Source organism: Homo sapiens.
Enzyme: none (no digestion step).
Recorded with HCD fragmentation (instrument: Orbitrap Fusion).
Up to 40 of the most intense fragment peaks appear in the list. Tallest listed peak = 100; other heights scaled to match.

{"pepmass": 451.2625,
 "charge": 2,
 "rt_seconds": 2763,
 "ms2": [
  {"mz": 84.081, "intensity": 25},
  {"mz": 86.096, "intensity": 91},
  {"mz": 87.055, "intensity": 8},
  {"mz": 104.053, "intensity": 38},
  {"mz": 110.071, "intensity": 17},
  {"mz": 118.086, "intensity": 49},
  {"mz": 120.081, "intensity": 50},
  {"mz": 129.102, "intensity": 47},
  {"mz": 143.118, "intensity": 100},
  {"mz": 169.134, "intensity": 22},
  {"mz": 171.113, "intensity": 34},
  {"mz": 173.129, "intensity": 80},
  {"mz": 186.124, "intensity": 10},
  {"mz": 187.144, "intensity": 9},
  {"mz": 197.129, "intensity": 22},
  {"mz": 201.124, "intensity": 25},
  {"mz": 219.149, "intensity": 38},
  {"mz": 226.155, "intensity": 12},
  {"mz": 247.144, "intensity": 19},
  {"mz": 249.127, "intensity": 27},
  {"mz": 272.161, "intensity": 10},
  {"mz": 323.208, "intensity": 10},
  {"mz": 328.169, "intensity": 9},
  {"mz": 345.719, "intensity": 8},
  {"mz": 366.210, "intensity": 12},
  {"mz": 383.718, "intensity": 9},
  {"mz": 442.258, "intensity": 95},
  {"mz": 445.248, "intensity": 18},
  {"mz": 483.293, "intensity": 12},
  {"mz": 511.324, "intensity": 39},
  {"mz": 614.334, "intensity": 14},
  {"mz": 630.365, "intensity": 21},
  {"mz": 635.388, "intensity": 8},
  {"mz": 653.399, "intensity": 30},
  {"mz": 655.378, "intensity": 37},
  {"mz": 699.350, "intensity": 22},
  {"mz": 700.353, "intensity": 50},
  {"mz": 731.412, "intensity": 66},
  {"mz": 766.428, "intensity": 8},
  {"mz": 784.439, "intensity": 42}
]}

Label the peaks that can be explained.
y1 at 118.09; y2 at 249.13; y4 at 445.25; y6 at 630.37; y7 at 731.41; y7++ at 366.21; b2 at 171.11; b3 at 272.16; b7 at 653.40; b8 at 784.44; b7-H2O at 635.39; b8-H2O at 766.43; b8-H2O++ at 383.72; a2 at 143.12; prec-H2O++ at 442.26; internal PV-CO at 169.13; internal GK at 186.12; internal PV at 197.13; internal KP at 226.16; internal PVM at 328.17; immonium K-NH3 at 84.08; immonium L/I at 86.10; immonium M at 104.05

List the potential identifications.
GLTGKPVMV (0.98)